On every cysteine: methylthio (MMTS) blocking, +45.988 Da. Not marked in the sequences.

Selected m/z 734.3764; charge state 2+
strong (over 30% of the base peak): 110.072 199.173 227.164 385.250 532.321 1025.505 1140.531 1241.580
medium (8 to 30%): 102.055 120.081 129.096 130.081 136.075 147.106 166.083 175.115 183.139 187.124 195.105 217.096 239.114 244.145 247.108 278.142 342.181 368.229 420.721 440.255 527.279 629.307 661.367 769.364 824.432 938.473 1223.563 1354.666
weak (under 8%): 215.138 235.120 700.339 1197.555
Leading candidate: ILTDSNYEFPIR, probability 0.99
Precursor error: -1.6 ppm | Observed mass: 1466.738 Da | Stretches of unproven order: F9-R12
Peak assignments:
| m/z | ion |
|---|---|
| 532.321 | y4+ |
| 661.367 | y5+ |
| 824.432 | y6+ |
| 938.473 | y7+ |
| 1025.505 | y8+ |
| 1140.531 | y9+ |
| 1241.580 | y10+ |
| 1354.666 | y11+ |
| 368.229 | y3-NH3+ |
| 1223.563 | y10-H2O+ |
| 215.138 | internal LT |
| 102.055 | Imm-E |
| 120.081 | Imm-F |
| 136.075 | Imm-Y |

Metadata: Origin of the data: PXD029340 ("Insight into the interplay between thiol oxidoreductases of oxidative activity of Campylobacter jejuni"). Species of origin: Campylobacter jejuni subsp. jejuni 81116. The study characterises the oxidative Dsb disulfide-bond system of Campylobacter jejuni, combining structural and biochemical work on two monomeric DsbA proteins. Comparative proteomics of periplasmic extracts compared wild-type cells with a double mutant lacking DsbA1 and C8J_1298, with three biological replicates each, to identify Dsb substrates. Proteolytic enzyme: trypsin. Instrument = Q Exactive.